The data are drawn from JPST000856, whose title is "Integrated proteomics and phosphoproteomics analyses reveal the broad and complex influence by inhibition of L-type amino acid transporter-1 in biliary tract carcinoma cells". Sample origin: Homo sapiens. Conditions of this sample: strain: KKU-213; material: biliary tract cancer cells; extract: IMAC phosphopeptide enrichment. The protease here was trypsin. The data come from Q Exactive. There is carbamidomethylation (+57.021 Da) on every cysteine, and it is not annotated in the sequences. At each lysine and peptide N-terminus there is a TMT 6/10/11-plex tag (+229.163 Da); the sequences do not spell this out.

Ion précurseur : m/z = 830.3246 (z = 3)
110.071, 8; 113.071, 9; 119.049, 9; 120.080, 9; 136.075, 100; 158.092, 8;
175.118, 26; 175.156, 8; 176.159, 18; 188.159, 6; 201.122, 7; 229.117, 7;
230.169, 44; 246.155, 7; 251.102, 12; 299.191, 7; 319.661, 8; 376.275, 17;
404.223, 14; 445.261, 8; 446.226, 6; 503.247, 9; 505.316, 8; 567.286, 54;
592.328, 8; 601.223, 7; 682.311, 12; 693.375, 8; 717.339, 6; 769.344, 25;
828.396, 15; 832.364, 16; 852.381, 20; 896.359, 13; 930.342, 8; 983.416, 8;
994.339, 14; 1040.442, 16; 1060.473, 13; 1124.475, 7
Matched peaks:
imm. Y 136.075
y5 567.286
cleaved tag 230.169
y1 175.118
y7 769.344
y10-CH4SO 1040.442
b6 994.339
y4 404.223
b6-H3PO4 896.359
y6 682.311
b3-H3PO4 503.247
y1-NH3 158.092
b6-CH4SO 930.342
y9-CH4SO 983.416
b3 601.223
b8-H3PO4 1124.475
int. DL-CO 201.122
y2 246.155
int. DL 229.117
b2-H3PO4 446.226
Call: S[Phospho]M[Oxidation]GYDDLDYGM[Oxidation]MSDYGTAR
Est. probability: 65%
Not ruled out: S[Phospho]M[Oxidation]GYDDLDYGMM[Oxidation]SDYGTAR (35%)
The fragments leave the site open.
Source protein: Catenin delta-1 (CTNND1, O60716)
Location: 288-306